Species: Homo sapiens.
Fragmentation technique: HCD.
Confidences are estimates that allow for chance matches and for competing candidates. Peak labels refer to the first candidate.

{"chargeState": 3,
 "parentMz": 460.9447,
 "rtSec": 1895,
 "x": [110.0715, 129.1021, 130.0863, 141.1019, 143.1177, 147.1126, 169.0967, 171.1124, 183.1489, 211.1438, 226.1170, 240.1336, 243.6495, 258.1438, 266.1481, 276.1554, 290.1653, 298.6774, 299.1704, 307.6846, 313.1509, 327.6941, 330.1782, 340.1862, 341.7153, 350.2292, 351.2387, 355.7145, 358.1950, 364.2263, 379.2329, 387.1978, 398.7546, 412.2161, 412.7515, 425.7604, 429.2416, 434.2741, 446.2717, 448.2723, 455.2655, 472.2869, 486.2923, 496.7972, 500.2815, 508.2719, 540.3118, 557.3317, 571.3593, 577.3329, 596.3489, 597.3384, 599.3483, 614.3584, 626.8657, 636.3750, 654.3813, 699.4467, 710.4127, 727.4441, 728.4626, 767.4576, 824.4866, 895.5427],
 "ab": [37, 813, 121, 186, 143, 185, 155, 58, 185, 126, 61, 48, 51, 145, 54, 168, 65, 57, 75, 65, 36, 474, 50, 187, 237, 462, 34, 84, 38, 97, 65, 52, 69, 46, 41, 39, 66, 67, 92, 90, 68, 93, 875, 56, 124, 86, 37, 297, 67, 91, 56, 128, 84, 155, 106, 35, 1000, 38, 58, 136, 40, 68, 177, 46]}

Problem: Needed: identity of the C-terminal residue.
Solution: Lysine, K.

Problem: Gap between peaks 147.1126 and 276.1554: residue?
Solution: The match is glutamate (E): gap 129.0428, residue mass 129.0426.

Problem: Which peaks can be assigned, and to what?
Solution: [(147.1126, "y1"), (276.1554, "y2"), (486.2923, "y4"), (243.6495, "y4^2+"), (654.3813, "y6"), (327.6941, "y6^2+"), (767.4576, "y7"), (577.3329, "y11^2+"), (626.8657, "y12^2+"), (429.2416, "b4"), (614.3584, "b6"), (307.6846, "b6^2+"), (727.4441, "b7"), (364.2263, "b7^2+"), (412.7515, "b8^2+"), (895.5427, "b9"), (448.2723, "b9^2+"), (496.7972, "b10^2+"), (129.1021, "y1-18"), (130.0863, "y1-17"), (258.1438, "y2-18"), (636.3750, "y6-18"), (211.1438, "b2-17"), (412.2161, "b4-17"), (540.3118, "b5-17"), (596.3489, "b6-18"), (597.3384, "b6-17"), (298.6774, "b6-18^2+"), (299.1704, "b6-17^2+"), (710.4127, "b7-17"), (355.7145, "b7-17^2+"), (699.4467, "a7"), (455.2655, "precursor-17^3+"), (141.1019, "int PA-28"), (143.1177, "int GL-28"), (169.0967, "int PA"), (171.1124, "int GL"), (266.1481, "int PAP"), (330.1782, "int SNK"), (340.1862, "int PIE"), (379.2329, "int LPAP"), (387.1978, "int SNKG"), (508.2719, "int PAPIE")]

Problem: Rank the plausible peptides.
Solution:
1. KVSNKGLPAPIEK (confidence 0.99)

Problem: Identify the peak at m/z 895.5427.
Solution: It is b9 at m/z 895.5427: the first 9 residues (KVSNKGLPA), charge 1+.

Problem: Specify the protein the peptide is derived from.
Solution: Immunoglobulin heavy constant gamma 2 (IGHG2, P01859), residues 201 to 213.

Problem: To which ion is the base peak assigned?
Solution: The peak at m/z 654.3813 is assigned to y6, which represents the last 6 residues (PAPIEK), charge 1+.

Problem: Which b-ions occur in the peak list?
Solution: b4, b6, b7, b8, b9 and b10.